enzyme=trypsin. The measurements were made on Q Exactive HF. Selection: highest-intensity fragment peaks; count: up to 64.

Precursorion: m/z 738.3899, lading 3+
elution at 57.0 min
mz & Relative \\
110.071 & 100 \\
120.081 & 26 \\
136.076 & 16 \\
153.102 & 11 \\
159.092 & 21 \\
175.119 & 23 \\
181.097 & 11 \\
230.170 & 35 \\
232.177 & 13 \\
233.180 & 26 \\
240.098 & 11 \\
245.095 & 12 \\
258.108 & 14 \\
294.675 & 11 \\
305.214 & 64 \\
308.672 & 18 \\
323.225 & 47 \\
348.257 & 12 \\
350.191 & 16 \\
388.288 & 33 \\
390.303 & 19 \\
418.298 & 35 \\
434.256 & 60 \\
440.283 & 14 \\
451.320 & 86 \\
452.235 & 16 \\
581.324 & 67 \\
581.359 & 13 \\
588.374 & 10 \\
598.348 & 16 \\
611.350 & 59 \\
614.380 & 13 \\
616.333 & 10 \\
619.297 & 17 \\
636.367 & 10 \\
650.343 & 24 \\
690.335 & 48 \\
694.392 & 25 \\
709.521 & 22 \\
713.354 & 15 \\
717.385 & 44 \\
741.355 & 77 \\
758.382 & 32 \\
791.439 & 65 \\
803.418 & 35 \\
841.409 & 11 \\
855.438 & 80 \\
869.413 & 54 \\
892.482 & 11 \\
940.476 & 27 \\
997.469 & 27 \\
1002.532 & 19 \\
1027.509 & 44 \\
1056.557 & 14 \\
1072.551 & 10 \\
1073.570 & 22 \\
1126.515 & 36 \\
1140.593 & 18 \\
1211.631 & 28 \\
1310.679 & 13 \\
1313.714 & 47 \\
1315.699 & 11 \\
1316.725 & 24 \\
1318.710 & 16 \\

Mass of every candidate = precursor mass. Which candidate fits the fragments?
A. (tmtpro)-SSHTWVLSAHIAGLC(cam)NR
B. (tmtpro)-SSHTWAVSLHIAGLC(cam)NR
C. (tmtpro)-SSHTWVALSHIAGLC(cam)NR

Choose C, (tmtpro)-SSHTWVALSHIAGLC(cam)NR. Tally of matched b and y ions: 12 for A, 12 for B and 14 for C.

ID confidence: 0.99
Fragment assignments:
* 110.071 = immonium H
* 159.092 = immonium W
* 175.119 = y(1)
* 305.214 = whole tag
* 308.672 = b(3)++
* 350.191 = b(4)-H2O++
* 452.235 = b(5)++
* 616.333 = b(3)
* 619.297 = y(5)
* 690.335 = y(6)
* 717.385 = b(4)
* 803.418 = y(7)
* 940.476 = y(8)
* 1002.532 = b(6)
* 1027.509 = y(9)
* 1073.570 = b(7)
* 1140.593 = y(10)
* 1211.631 = y(11)